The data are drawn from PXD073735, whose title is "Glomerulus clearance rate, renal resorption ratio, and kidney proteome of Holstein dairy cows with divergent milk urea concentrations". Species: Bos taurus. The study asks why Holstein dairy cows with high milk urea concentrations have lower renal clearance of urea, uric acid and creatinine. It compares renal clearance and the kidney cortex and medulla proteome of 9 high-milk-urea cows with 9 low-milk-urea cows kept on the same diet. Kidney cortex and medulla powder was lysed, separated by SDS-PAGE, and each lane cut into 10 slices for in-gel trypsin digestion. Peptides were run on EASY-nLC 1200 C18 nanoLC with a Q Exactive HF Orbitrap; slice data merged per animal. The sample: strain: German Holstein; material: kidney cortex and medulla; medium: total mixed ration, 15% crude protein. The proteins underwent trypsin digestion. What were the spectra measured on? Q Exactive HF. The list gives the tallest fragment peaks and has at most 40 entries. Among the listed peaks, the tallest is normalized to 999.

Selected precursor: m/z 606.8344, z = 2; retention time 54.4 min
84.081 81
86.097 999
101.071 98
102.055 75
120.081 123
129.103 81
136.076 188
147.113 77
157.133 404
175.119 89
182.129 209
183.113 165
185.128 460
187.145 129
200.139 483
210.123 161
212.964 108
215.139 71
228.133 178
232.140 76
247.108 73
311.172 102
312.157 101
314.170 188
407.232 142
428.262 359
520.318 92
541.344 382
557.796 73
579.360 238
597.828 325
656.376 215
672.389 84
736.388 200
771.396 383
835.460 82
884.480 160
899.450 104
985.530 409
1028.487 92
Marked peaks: 175.119: y1+, 232.140: y2+, 428.262: y4+, 541.344: y5+, 656.376: y6+, 771.396: y7+, 884.480: y8+, 985.530: y9+, 228.133: b2+, 210.123: b2-H2O+, 311.172: b3-H2O+, 312.157: b3-NH3+, 101.071: a1+, 200.139: a2+, 597.828: prec-H2O++, 187.145: internal-TI-CO, 215.139: internal-TI, 86.097: imm L/I
Best candidate: QVTIN[+0.9840]DLPVGR
Chance of being right: 0.99
Other contenders: -
Precursor error: +2.7 ppm
Matched intensity: 59%
Bonds covered: 8 of 10
Protein: Peroxiredoxin-2 (PRDX2, Q9BGI3)
Species: Bos taurus
Precursor neutral mass: 1211.654 Da